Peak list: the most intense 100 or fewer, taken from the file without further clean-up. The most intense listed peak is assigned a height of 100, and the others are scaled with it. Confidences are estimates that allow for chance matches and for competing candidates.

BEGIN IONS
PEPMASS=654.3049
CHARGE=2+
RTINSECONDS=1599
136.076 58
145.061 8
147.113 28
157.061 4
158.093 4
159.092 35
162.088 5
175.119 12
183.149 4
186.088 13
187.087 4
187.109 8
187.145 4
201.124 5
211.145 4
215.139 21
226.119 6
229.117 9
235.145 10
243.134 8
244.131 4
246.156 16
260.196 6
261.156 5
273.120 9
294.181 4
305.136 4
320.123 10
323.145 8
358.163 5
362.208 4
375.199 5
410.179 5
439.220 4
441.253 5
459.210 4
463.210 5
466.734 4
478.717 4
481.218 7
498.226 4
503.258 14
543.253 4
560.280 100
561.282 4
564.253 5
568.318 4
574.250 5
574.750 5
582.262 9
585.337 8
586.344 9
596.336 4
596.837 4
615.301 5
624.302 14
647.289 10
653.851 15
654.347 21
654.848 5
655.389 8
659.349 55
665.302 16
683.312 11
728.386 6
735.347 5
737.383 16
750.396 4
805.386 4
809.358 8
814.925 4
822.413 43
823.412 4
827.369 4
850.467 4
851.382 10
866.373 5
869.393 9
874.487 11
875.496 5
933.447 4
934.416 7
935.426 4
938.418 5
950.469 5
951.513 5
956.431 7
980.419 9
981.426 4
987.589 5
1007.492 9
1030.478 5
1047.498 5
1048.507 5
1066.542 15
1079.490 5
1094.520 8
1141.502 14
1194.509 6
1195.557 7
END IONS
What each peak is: 147.11 -> y1; 201.12 -> a2; 229.12 -> b2; 735.35 -> y6; 866.37 -> y7; 980.42 -> y8; 981.43 -> y8 isotope; 1079.49 -> y9; 1194.51 -> y10
Interpretation: IDVNMDQMDVK (90%)
Calculated monoisotopic mass: 1306.5897 Da | Precursor error: +4.2 ppm | Explained intensity: 8% | Bonds covered: 6 of 10 | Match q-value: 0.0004 | Residues the ladder does not order: D6-V10
Probably co-isolated: DGFIDKEEIIK (2+, m/z 653.85): 260.20 -> y2; 320.12 -> b3; 874.49 -> y7; 934.42 -> b8; 1047.50 -> b9

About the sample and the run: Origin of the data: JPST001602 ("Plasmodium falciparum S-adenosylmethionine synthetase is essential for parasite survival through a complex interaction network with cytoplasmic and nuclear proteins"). Sample details: organism: Plasmodium falciparum; strain: NF54; extract: streptavidin pull-down of biotinylated proteins; method: nanoLC-MS/MS Orbitrap Exploris 480 DDA positive mode. Enzymatic digestion was performed using trypsin. Fragmentation type: HCD.